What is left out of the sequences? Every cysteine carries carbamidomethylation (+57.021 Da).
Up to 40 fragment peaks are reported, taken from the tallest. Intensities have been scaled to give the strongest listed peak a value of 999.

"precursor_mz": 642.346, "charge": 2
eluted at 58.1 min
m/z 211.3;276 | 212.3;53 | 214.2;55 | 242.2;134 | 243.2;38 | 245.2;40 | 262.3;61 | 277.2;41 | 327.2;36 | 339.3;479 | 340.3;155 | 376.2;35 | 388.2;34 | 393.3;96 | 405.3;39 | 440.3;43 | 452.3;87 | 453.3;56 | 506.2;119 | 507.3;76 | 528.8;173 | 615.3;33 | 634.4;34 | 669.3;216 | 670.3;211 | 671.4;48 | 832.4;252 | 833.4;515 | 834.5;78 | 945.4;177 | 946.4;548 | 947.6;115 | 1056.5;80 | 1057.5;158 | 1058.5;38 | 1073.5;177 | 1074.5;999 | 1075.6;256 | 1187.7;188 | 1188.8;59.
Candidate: PIQLYYLMSR
Chance of being right: 99%
PTMs: none; Monoisotopic mass: 1282.6744 Da; Matched intensity: 34%; Bond coverage: 7 of 9; Protein: Iron-sulfur cluster assembly protein SufD (sufD, O32165); Termini: one end was not made by the enzyme
Fragment matches: b2 = 211.3 | y2-NH3 = 245.2 | y2 = 262.3 | b3 = 339.3 | y3-NH3 = 376.2 | y3 = 393.3 | b4 = 452.3 | y4 = 506.2 | b5 = 615.3 | y5 = 669.3 | y6 = 832.4 | y7 = 945.4 | y8-NH3 = 1056.5 | y8 = 1073.5

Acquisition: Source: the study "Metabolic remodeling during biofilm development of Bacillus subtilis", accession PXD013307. Species: Bacillus subtilis subsp. subtilis NCIB 3610 = ATCC 6051 = DSM 10. The sample: strain: NCIB 3610; material: pellicle biofilm cells; time: 28 h. The sample was digested using trypsin. Acquired with HCD fragmentation. Fragment m/z values are accurate only to about 0.5.